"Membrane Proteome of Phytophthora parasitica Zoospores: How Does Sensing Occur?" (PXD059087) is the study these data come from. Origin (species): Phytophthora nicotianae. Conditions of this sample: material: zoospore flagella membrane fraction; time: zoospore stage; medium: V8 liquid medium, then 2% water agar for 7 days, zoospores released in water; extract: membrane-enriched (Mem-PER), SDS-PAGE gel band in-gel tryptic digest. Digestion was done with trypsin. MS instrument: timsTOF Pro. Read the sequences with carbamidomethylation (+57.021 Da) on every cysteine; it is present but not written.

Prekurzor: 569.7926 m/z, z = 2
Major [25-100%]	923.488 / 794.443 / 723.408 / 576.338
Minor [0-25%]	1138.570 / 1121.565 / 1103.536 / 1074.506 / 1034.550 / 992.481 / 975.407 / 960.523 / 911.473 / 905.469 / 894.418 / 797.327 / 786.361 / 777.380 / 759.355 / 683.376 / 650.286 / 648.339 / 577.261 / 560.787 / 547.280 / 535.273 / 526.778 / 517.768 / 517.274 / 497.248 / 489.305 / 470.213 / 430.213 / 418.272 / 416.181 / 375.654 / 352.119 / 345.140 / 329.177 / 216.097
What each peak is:
- b2, 216.097
- b3, 345.140
- b4, 416.181
- y4, 418.272
- y5, 489.305
- y10-H2O++, 517.274
- y10-NH3++, 517.768
- prec-H2O++, 560.787
- y6, 576.338
- b6, 650.286
- y7, 723.408
- y8, 794.443
- y9-H2O, 905.469
- y9, 923.488
- b10, 992.481
Peptide candidates:
1. SQEAFSAAVTK [secure]
Modified residues: none; Elemental formula: C49H79N13O18; Precursor mass error: +3.5 ppm; Matched intensity: 69%; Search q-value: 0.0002; Order not shown by the fragments: S1-Q2, A8-T10